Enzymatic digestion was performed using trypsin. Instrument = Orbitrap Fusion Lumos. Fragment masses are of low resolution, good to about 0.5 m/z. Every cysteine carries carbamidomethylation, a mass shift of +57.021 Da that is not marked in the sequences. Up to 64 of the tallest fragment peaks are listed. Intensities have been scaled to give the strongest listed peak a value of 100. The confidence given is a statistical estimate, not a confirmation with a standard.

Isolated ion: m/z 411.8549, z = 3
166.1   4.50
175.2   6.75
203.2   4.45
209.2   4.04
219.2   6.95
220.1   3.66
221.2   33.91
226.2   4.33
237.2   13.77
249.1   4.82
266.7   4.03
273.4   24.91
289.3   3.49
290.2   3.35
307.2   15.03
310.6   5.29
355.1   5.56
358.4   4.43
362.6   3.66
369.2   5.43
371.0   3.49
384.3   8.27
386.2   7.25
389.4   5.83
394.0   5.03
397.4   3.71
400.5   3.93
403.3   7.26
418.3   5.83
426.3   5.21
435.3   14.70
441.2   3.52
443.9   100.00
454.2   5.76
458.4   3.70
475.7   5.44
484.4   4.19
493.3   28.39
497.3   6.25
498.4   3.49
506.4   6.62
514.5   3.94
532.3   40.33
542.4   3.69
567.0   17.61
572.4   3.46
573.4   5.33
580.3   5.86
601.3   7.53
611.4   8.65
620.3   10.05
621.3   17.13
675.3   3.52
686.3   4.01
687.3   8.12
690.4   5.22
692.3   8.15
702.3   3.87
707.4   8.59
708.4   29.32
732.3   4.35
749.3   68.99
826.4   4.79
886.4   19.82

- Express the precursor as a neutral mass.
  It is 1232.543 Da, since (m/z − 1.00728) × 3 gives that value.

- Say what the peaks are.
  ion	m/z
y2 +CK	307.2
y3 +Q	435.3
y4 +P	532.3
y5 +C	692.3
y6 +G	749.3
y7 +H	886.4
y7^2	443.9
y8^2 +V	493.3
y9^2 +F	567.0
b2 +TF	249.1
b5 +VHG	542.4
b6 +C	702.3
a2	221.2

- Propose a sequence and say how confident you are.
  TFVHGCPQCK (99%)